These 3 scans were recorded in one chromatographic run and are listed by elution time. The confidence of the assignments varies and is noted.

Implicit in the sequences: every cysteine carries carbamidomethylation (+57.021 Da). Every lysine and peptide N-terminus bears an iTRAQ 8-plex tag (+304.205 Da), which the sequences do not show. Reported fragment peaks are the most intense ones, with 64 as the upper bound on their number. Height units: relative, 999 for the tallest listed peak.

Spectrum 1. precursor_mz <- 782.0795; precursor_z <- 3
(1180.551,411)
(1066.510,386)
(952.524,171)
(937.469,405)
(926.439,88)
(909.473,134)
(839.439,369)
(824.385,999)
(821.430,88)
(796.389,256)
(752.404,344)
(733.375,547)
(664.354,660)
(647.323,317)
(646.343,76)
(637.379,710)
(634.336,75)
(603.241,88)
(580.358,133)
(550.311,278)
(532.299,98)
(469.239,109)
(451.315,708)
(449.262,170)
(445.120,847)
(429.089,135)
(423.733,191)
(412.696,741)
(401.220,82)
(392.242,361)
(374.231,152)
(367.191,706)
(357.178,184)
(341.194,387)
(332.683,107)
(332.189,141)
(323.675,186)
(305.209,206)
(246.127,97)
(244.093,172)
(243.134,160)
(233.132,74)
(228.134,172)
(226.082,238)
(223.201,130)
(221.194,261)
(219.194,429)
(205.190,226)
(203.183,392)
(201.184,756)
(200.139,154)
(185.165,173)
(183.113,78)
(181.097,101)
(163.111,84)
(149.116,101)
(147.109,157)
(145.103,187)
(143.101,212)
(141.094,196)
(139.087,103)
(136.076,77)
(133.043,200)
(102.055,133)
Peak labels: y1 +K 451.315 | y2 +E 580.358 | y3 +G 637.379 | y4 +N(+0.98) 752.404 | y5 +S 839.439 | y6 +I 952.524 | b1 +S 392.242 | b2 +G 449.262 | b3 +T 550.311 | b4 +N 664.354 | b5 +C 824.385 | b6 +L 937.469 | b7 +E 1066.510 | b8 +N 1180.551 | y5-H2O 821.430 | b3-H2O 532.299 | b4-H2O 646.343 | b4-NH3 647.323 | a5 796.389 | a6 909.473 | LEN internal 357.178 | imm. E 102.055 | imm. C(cam) 133.043 | intact tag 305.209
Best candidate: SGTNCLENLVISN(+0.98)GEK - 0.90

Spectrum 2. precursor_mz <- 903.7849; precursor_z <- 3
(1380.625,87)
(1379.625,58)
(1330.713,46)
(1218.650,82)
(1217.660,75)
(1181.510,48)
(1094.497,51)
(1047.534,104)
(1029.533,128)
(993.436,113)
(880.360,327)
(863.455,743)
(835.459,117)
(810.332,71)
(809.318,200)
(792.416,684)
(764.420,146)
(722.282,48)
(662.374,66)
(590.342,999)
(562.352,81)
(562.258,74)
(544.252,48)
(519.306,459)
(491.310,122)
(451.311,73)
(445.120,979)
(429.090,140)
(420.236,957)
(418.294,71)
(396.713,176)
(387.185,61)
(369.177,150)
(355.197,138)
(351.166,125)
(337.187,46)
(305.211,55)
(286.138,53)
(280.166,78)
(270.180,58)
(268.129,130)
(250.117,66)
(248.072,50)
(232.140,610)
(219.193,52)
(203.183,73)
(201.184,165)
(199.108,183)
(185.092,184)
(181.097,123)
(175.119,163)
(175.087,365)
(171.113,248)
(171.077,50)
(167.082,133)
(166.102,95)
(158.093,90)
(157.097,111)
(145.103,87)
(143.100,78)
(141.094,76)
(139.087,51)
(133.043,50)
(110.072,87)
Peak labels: y1 +R 175.119 | y2 +G 232.140 | y5 +SQD 562.258 | y6 +C 722.282 | y7 +S 809.318 | y8 +A 880.360 | y9 +I 993.436 | y10 +T 1094.497 | y11 +S 1181.510 | y13 +PT 1379.625 | b1 +D 420.236 | b2 +V 519.306 | b3 +A 590.342 | b4 +W(+15.99) 792.416 | b5 +A 863.455 | b7 +PS 1047.534 | b9 +IG 1217.660 | b10 +L 1330.713 | y1-NH3 158.093 | y5-H2O 544.252 | b7-H2O 1029.533 | a2 491.310 | a3 562.352 | a4 764.420 | a5 835.459 | PS-CO internal 157.097 | PS-H2O internal 167.082 | VA internal 171.113 | PT-H2O internal 181.097 | PS internal 185.092 | PT internal 199.108 | SC internal 248.072 | PTS-H2O internal 268.129 | PTS internal 286.138 | PSIG internal 355.197 | PTST internal 387.185 | imm. C(cam) 133.043 | intact tag 305.211 | y7 iso1 810.332 | b9 iso1 1218.650 | y13 iso1 1380.625
Best candidate: DVAW(+15.99)APSIGLPTSTIASCSQDGR - 0.90

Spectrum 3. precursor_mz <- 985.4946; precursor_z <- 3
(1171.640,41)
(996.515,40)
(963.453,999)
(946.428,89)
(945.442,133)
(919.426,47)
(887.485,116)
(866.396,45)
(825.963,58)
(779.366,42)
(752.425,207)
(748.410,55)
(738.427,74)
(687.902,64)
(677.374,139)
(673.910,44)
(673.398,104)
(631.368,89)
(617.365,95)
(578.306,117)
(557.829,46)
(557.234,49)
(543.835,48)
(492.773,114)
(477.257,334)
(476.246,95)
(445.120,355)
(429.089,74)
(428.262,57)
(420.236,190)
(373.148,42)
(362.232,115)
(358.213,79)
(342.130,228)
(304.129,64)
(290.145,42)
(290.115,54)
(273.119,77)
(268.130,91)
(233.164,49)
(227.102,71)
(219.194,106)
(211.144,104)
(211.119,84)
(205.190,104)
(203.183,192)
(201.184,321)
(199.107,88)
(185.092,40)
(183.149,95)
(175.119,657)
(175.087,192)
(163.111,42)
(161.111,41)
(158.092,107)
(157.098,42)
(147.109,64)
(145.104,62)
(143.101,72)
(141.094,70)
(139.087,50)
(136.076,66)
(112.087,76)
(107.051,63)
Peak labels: y1 +R 175.119 | y2 +D 290.145 | y4 +SV 476.246 | y6 +TW(+15.99) 779.366 | y7 +S 866.396 | y8 +P 963.453 | b1 +G 362.232 | b2 +D 477.257 | b3 +T 578.306 | b4 +V 677.374 | b5 +A 748.410 | b8++ +RPL 557.829 | b9++ +F 631.368 | b10++ +L 687.902 | b11++ +E 752.425 | b12++ +F 825.963 | b15++ +PED 996.515 | y1-NH3 158.092 | y2-NH3 273.119 | y8-H2O 945.442 | y8-NH3 946.428 | b6-NH3 887.485 | b7-NH3++ 492.773 | PS-CO internal 157.098 | PL-CO internal 183.149 | PS internal 185.092 | PE-CO internal 199.107 | PL internal 211.144 | PE internal 227.102 | W(+15.99)S internal 290.115 | TW(+15.99) internal 304.129 | PED internal 342.130 | PLF internal 358.213 | TVAR internal 428.262 | imm. R-NH3 112.087
Best candidate: GDTVARPLFLEFPEDPSTW(+15.99)SVDR - 0.70

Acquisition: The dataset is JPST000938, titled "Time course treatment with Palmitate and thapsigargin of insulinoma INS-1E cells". Sample organism: Rattus rattus. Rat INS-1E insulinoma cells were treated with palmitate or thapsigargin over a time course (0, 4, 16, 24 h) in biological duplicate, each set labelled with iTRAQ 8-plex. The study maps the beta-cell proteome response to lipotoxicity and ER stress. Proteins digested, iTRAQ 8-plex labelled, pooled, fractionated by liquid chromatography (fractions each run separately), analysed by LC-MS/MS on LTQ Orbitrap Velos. Conditions of this sample: material: INS-1E insulinoma cells; strain: INS-1E. Proteins were subjected to digestion with trypsin. How were the spectra acquired? On LTQ Orbitrap Velos, using HCD.